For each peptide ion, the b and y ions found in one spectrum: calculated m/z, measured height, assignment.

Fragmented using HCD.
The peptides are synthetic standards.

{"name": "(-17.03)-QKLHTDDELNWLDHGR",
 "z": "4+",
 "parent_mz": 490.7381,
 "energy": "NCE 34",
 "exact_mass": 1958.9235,
 "mz": [369.199,484.226,597.310,490.277,232.140,950.421,185.103,411.193,449.220,783.390,1177.548,175.119,392.198,1063.505,353.680,589.278,821.379,242.617,299.159,505.762,532.256,897.433,240.134,245.642,475.714,706.352,353.218,627.797,296.166,685.310,393.188,536.578,570.283,591.325,804.363,1010.517,682.318,735.834],
 "intensity": [100.0,95.0,47.0,26.0,21.0,19.0,15.0,14.0,13.0,13.0,13.0,12.0,11.0,10.0,9.0,9.0,9.0,8.0,8.0,8.0,8.0,8.0,7.0,7.0,7.0,5.0,4.0,4.0,3.0,3.0,2.0,2.0,2.0,2.0,2.0,2.0,1.0,1.0],
 "label": ["y3","y4","y5","b4","y2","b8","y3(2+)","b7(2+)","y7(2+)","y6","b10","y1","y6(2+)","b9","b6(2+)","b10(2+)","b7","y4(2+)","y5(2+)","y8(2+)","b9(2+)","y7","b2","b4(2+)","b8(2+)","b6","b3","y10(2+)","b5(2+)","y11(2+)","b10(3+)","y13(3+)","y9(2+)","b5","y13(2+)","y8","b11(2+)","y12(2+)"]}

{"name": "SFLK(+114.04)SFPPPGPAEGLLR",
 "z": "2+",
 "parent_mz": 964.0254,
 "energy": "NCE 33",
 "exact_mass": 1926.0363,
 "mz": [1103.621,1006.568,1337.721,1250.689,235.108,909.515,503.788,552.314,590.330,175.119,824.430,348.192,458.309,677.362,755.441,812.462,921.483,288.203,455.261],
 "intensity": [100.0,22.0,19.0,12.0,11.0,10.0,7.0,6.0,6.0,4.0,4.0,3.0,3.0,2.0,2.0,2.0,2.0,1.0,1.0],
 "label": ["y11","y10","y13","y12","b2","y9","y10(2+)","y11(2+)","b4","y1","b6","b3","y4","b5","y7","y8","b7","y2","y9(2+)"]}

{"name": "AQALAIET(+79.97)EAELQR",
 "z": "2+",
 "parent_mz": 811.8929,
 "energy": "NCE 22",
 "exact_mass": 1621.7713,
 "mz": [1239.562,1168.525,1055.441,271.140,384.224,416.262,545.304,616.341,455.261,568.345,303.178,175.119,926.398,1007.445,1207.524,200.103,697.388,1352.646,712.345,1078.482,1423.683,745.384,676.826],
 "intensity": [100.0,92.0,82.0,77.0,60.0,59.0,58.0,55.0,52.0,45.0,43.0,36.0,36.0,31.0,31.0,28.0,28.0,26.0,24.0,24.0,23.0,22.0,15.0],
 "label": ["y10","y9","y8","b3","b4","y3","y4","y5","b5","b6","y2","y1","y7","b9","b11","b2","b7","y11","y12(2+)","b10","y12","y6","y11(2+)"]}

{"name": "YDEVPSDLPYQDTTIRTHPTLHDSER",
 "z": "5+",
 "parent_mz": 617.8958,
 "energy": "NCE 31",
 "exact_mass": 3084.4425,
 "mz": [723.022,954.464,408.140,477.736,507.209,953.972,279.098,889.943,690.672,636.317,832.429,1035.504,391.194,643.279,806.320,1084.030,506.221,175.119,756.363,322.143,555.289,593.631,781.905,760.717,857.411,860.750,919.404,936.458,378.685,731.381,429.209,674.839,711.336,828.070,860.421,604.261,799.059,1165.550],
 "intensity": [100.0,54.3,50.6,43.2,42.0,38.3,37.0,34.6,32.1,25.9,23.5,21.0,19.8,17.3,16.1,16.1,12.3,11.1,11.1,9.9,9.9,8.6,6.2,4.9,4.9,4.9,4.9,4.9,3.7,3.7,2.5,2.5,2.5,2.5,2.5,1.2,1.2,1.2],
 "label": ["y18(3+)","y8","b3","y8(2+)","b4","y16(2+)","b2","y15(2+)","y17(3+)","y16(3+)","y14(2+)","y17(2+)","y3","y5","b7","y18(2+)","y4","y1","y6","y5(2+)","y14(3+)","y15(3+)","y13(2+)","y19(3+)","y7","b22(3+)","b8","y24(3+)","y6(2+)","y12(2+)","y7(2+)","y11(2+)","b18(3+)","y21(3+)","y22(3+)","b5","y20(3+)","b20(2+)"]}

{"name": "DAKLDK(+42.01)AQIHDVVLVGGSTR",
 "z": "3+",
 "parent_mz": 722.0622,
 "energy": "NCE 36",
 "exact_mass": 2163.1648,
 "mz": [1002.558,689.394,1139.617,788.462,887.531,477.242,576.310,639.328,428.250,868.968,175.119,581.814,1252.701,570.312,925.510,811.455,688.862,315.166,912.479,1025.563,420.220,713.383,187.071,543.277,726.402,1380.759,784.420,1451.797,276.167,738.396,989.558,363.199],
 "intensity": [100.0,94.0,89.0,82.0,72.0,66.0,63.0,57.0,34.0,26.0,23.0,23.0,23.0,22.0,18.0,17.0,15.0,13.0,13.0,12.0,11.0,10.0,9.0,9.0,9.0,9.0,8.0,8.0,3.0,3.0,3.0,2.0],
 "label": ["y10","y7","y11","y8","y9","y5","y6","b11(2+)","b4","y16(2+)","y1","b10(2+)","y12","y11(2+)","y17(2+)","y15(2+)","b12(2+)","b3","b8","b9","y4","b6","b2","b5","y14(2+)","y13","b7","y14","y2","b13(2+)","y18(2+)","y3"]}

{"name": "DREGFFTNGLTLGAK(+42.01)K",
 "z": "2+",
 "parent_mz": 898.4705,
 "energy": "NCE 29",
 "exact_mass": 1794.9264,
 "mz": [317.218,445.277,840.957,1479.723,659.409,147.113,1137.532,558.361,1351.664,388.255,1238.580,967.427,1408.686,1649.828,752.336,605.268,1024.448,1044.605,619.794,825.418,853.384,943.557],
 "intensity": [100.0,92.0,52.0,48.0,44.0,42.0,41.0,36.0,32.0,31.0,22.0,20.0,20.0,20.0,18.0,9.0,9.0,9.0,6.0,6.0,6.0,6.0],
 "label": ["y2","y4","y15(2+)","b14","y6","y1","b10","y5","b12","y3","b11","b8","b13","b15","b6","b5","b9","y10","b11(2+)","b15(2+)","b7","y9"]}

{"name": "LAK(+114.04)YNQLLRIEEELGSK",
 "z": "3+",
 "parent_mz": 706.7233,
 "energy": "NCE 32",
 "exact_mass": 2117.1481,
 "mz": [846.452,764.920,967.521,427.266,1003.039,291.166,404.250,234.145,185.128,147.113,707.899,643.869,530.785,587.327,662.336,533.293,904.462,590.330,791.378,857.960,1060.563,1173.647,1286.731,607.854,704.373,832.431,945.515,986.529],
 "intensity": [100.0,37.0,37.0,29.0,28.0,19.0,14.0,12.0,11.0,9.0,9.0,7.0,6.0,6.0,6.0,5.0,5.0,4.0,3.0,3.0,3.0,2.0,2.0,1.0,1.0,1.0,1.0,1.0],
 "label": ["y14(2+)","y13(2+)","y15(2+)","b3","y16(2+)","y3","y4","y2","b2","y1","y12(2+)","y11(2+)","y9(2+)","y10(2+)","y6","y5","y8","b4","y7","b13(2+)","y9","y10","y11","b9(2+)","b5","b6","b7","b16(2+)"]}

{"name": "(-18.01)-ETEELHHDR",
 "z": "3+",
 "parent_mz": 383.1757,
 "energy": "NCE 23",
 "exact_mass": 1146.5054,
 "mz": [468.220,403.699,339.178,282.635,427.205,213.087,564.264,175.119,290.146,342.130,518.744,214.106,471.172,677.348],
 "intensity": [100.0,81.0,70.0,56.0,42.0,30.0,13.0,12.0,12.0,8.0,8.0,6.0,3.0,3.0],
 "label": ["y7(2+)","y6(2+)","y5(2+)","y4(2+)","y3","b2","y4","y1","y2","b3","y8(2+)","y3(2+)","b4","y5"]}

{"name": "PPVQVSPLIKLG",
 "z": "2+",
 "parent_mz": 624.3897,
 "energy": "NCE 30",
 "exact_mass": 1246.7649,
 "mz": [931.561,586.874,818.477,317.218,608.340,521.308,422.240,189.123,1059.656,575.863,294.181,530.332,727.471,1150.719,430.302,640.439,705.393,826.540,954.598,195.113],
 "intensity": [100.0,67.0,65.0,32.0,16.0,15.0,11.0,7.0,7.0,5.0,4.0,3.0,3.0,3.0,2.0,2.0,2.0,2.0,2.0,1.0],
 "label": ["b9","b11(2+)","b8","y3","b6","b5","b4","y2","b10","y11(2+)","b3","b10(2+)","y7","y11","y4","y6","b7","y8","y9","b2"]}

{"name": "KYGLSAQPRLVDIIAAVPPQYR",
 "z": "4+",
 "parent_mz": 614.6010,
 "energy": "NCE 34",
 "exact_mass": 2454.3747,
 "mz": [660.346,721.412,664.870,330.677,777.954,665.378,813.472,563.294,848.991,759.415,901.489,175.119,830.452,282.150,292.166,466.241,748.399,338.182,462.271,607.356,620.340],
 "intensity": [100.0,61.0,41.0,32.0,27.0,26.0,24.0,20.0,15.0,6.0,6.0,5.0,5.0,4.0,2.0,2.0,2.0,1.0,1.0,1.0,1.0],
 "label": ["y5","b13(2+)","b12(2+)","y5(2+)","b14(2+)","y18(3+)","b15(2+)","y4","b16(2+)","y6","y8","y1","y7","y4(2+)","b2","y3","b7","y2","b4","b11(2+)","b6"]}

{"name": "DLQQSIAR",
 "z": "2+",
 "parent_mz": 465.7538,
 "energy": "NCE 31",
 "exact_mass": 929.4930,
 "mz": [574.331,702.389,446.272,685.352,246.156,229.118,175.119,359.240,357.177,351.698,485.235],
 "intensity": [100.0,89.0,72.0,40.0,34.0,30.0,20.0,16.0,10.0,3.0,2.0],
 "label": ["y5","y6","y4","b6","y2","b2","y1","y3","b3","y6(2+)","b4"]}

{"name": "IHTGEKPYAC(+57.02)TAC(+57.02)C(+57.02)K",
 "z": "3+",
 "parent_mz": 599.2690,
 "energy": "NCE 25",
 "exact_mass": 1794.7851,
 "mz": [773.328,251.150,722.805,1130.443,352.198,565.725,639.259,799.290,870.327,499.259,538.211,629.773,147.113,307.143,467.174,841.858],
 "intensity": [100.0,52.6,17.5,10.5,7.0,7.0,5.3,5.3,5.3,3.5,3.5,3.5,1.8,1.8,1.8,1.8],
 "label": ["y13(2+)","b2","y12(2+)","y9","b3","y9(2+)","y5","y6","y7","b9(2+)","y4","y10(2+)","y1","y2","y3","y14(2+)"]}

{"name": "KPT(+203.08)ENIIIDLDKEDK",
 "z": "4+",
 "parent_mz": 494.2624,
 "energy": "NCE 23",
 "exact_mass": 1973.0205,
 "mz": [975.499,488.253,862.415,544.795,262.140,147.113,634.304,747.388,431.711,374.198,1088.583,260.142,519.277,886.452,226.155],
 "intensity": [100.0,89.0,77.0,61.0,53.0,29.0,27.0,27.0,23.0,10.0,8.0,7.0,7.0,7.0,6.0],
 "label": ["y8","y8(2+)","y7","y9(2+)","y2","y1","y5","y6","y7(2+)","y6(2+)","y9","y4(2+)","y4","b6","b2"]}

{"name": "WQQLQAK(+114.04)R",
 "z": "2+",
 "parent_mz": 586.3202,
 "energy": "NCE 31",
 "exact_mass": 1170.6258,
 "mz": [857.495,729.437,616.353,315.145,488.294,175.119,443.204,985.554],
 "intensity": [100.0,42.0,27.0,22.0,17.0,12.0,11.0,11.0],
 "label": ["y6","y5","y4","b2","y3","y1","b3","y7"]}